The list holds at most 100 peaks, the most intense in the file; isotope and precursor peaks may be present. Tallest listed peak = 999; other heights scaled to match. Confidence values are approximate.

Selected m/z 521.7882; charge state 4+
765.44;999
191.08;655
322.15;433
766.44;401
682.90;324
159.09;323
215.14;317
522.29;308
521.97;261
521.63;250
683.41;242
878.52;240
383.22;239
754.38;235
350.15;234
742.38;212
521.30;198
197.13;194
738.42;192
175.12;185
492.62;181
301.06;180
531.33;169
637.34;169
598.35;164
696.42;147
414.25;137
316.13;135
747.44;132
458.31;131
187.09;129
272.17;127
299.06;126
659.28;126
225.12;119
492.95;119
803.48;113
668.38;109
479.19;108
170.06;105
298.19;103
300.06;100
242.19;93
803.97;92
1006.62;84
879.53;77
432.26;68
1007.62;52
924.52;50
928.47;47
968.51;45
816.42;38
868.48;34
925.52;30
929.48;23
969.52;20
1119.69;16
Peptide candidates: {"YWELQGSTLKIPHVERK": 0.99}
Theoretical neutral mass: 2083.1215 Da; Bonds covered: 10 of 16; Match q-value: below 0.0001; Taxon: Mus musculus; Order not fixed by the main ion series: Y1-W2, L4-Q5, G6-T8, E15-K17
Peak assignments:
765.44: y6
322.15: a2
766.44: y6 13C
682.90: y12(2+)
159.09: imm(W)
215.14: TL internal
683.41: y12(2+) 13C
878.52: y7
383.22: y6(2+)
350.15: b2
197.13: TL-18 internal
738.42: y13-17(2+)
531.33: y4
414.25: y3-18
316.13: WE internal
803.48: y14(2+)
668.38: y5
479.19: b3
242.19: LK internal
803.97: y14(2+) 13C
1006.62: y8
879.53: y7 13C
432.26: y3
1007.62: y8 13C
1119.69: y9
Further peaks fit a co-eluting peptide: RGLSPQDITHAVLR [z=3] - y1 175.12, y4 458.31, y6 696.42, b7 754.38, y8 924.52, b9 968.51

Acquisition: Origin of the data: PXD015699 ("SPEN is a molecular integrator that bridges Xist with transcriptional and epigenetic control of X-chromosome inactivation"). The sample was obtained from Mus musculus. Recorded for this sample: material: nuclear extract; extract: GFP-trap immunoprecipitate. Protein digestion was performed with trypsin. Recorded with HCD fragmentation (instrument: Q Exactive HF-X).